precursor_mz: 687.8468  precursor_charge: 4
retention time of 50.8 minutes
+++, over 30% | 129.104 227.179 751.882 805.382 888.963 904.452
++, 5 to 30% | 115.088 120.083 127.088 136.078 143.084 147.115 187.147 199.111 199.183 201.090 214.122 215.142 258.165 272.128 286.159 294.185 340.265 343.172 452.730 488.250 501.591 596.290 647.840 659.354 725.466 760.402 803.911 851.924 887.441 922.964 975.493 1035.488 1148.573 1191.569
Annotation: int(AA-CO) at 115.09, immonium F at 120.08, y1-H2O at 129.10, immonium Y at 136.08, int(AA) at 143.08, y1 at 147.12, int(TI-CO) at 187.15, int(PT) at 199.11, int(AE) at 201.09, int(AAA) at 214.12, int(TI) at 215.14, int(AAE) at 272.13, y2 at 294.19, b8²⁺ at 452.73, b9²⁺ at 488.25, y13³⁺ at 501.59, y10²⁺ at 596.29, y5 at 659.35, y13²⁺ at 751.88, b7 at 805.38, y15²⁺ at 851.92, y16²⁺ at 887.44, b8 at 904.45, y17²⁺ at 922.96, b9 at 975.49, y10 at 1191.57
Rank 1: DDKFELGVAAAEPTISSDDKTYTFK, probability 0.90
PTMs: none
Formula: C122H186N28O44
Monoisotopic mass: 2747.3178 Da
Intensity explained: 71%
Bond coverage: 9 of 24
Source protein: Peptide ABC transporter substrate-binding protein (oppA, A0A1D2KMJ9)
Organism: Brochothrix thermosphacta
Order not shown by the fragments: D1-G7, A11-E12, P13-I15, S16-K20, T21-T23

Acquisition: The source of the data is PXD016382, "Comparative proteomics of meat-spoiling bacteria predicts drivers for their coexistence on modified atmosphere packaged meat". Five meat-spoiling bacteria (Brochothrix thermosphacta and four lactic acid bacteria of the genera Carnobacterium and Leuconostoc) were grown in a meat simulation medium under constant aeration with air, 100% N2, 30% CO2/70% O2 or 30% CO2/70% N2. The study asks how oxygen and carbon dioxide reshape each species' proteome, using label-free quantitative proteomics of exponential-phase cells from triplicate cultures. Recorded for this sample: material: bacterial cells; medium: meat simulation medium; time: exponential growth phase. The proteins had been digested by trypsin. Note that the data were acquired on Q Exactive HF-X with HCD fragmentation.